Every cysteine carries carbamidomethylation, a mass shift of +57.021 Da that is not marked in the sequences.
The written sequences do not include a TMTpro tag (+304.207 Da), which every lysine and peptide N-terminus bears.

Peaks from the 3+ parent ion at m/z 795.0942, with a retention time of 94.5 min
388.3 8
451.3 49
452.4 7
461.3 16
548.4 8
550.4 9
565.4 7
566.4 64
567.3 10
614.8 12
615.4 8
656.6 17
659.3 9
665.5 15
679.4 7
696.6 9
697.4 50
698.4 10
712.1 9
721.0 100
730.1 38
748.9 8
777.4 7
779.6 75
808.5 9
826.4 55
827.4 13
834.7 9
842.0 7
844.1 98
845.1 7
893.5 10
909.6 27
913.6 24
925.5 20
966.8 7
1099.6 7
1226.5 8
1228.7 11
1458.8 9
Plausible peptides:
#1 GVPLLEWETEVEMDK: confident, 99%
Modified residues: only the fixed ones | Elemental formula: C95[13C]14H173N19[15N]4O33S | Calculated mass: 2382.2638 Da | Mass error: -1.3 ppm | Bond coverage: 9 of 14 | Source protein: H(+)/Cl(-) exchange transporter 6 (CLCN6, P51797) | Position in protein: 584-598 | Organism: Homo sapiens | Residues whose order the peaks leave open: G1-V2, P3-W7
Ion assignments:
y1	451.3
y2	566.4
y3	697.4
y4	826.4
y5	925.5
b2	461.3
b7	1099.6
b7^2	550.4
b8	1228.7
b8^2	614.8
b9^2	665.5
b10	1458.8
b10^2	730.1
b11^2	779.6
b12^2	844.1
b13^2	909.6
b14^2	966.8
y2-H2O	548.4
y3-H2O	679.4
y4-H2O	808.5
b9-H2O^2	656.6
b10-H2O^2	721.0
b6 or y12^2	913.6
y1 13C	452.4
y2 13C	567.3
y3 13C	698.4
y4 13C	827.4

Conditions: The origin of the sample is Homo sapiens. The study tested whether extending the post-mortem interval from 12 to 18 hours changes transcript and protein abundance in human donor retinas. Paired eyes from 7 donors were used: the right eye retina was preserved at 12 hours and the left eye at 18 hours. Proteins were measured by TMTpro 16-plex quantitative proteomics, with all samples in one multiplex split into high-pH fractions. Experimental condition: material: retina (macular punch inferior to fovea); mixed in multiplex: post-mortem interval 12 h and 18 h, 7 donors; fraction: high pH fraction 26% acetonitrile. Digested with trypsin. Fragmentation: CID; instrument: Orbitrap Eclipse. Fragment tolerance: 0.5 m/z.